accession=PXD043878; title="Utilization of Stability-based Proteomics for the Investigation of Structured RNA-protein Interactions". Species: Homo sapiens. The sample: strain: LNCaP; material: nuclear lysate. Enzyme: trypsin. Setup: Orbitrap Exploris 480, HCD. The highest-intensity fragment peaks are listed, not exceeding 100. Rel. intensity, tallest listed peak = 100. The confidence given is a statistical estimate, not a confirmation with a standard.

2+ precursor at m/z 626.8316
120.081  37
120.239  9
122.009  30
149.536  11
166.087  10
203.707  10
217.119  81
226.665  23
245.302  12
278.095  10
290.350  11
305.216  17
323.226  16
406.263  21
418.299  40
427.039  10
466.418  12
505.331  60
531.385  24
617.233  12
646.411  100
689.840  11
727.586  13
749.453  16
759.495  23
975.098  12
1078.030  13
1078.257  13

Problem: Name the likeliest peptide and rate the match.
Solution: [+304.2071]-LIDLC[+45.9877]QPT (0.98)

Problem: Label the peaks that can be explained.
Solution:
217.119 y2
418.299 b1
531.385 b2
646.411 b3
759.495 b4
305.216 whole tag